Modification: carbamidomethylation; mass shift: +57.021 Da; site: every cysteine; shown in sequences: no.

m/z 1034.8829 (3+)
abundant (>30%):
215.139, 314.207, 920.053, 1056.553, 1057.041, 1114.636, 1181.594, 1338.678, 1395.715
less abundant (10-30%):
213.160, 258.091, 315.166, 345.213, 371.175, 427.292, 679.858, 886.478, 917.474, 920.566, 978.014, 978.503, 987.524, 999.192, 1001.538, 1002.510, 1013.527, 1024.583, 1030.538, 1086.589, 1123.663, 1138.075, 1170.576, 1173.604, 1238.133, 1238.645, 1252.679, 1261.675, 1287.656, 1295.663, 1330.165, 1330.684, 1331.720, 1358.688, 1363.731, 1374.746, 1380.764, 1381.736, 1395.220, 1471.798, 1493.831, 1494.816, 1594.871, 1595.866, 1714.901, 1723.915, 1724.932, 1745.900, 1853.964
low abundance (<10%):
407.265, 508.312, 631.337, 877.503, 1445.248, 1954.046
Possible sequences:
1. LRELFEQAVSNAPCIIFIDEIDAITPK 0.90
PTMs: only the fixed ones; Calculated monoisotopic mass: 3101.6107 Da; Error: +5.2 ppm; Intensity explained: 13%; Bonds covered: 9 of 26; Source protein: Nuclear valosin-containing protein-like (NVL, O15381); Protein positions: 346-372; Residues whose order the peaks leave open: L1-A8, P13-I15, F17-D19, E20-I24, T25-K27
Assigned peaks: 1358.69 b12 | 1261.68 y11 | 1287.66 b11 | 1374.75 y12 | 1086.59 b9 | 1173.60 b10 | 679.86 b12^2+ | 886.48 y8 | 345.21 y3 | 987.52 b8 | 631.34 y11^2+

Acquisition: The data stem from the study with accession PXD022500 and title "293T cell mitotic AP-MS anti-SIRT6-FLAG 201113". Sample organism: Homo sapiens. The sample: strain: HEK293T; material: cells; treatment: paclitaxel (mitotic arrest); time: mitosis; medium: DMEM with 10% fetal bovine serum; extract: anti-FLAG immunoprecipitation, in-gel digest. Enzymatic digestion was performed using trypsin. The fragmentation method was HCD, and the measurements were made on Q Exactive HF.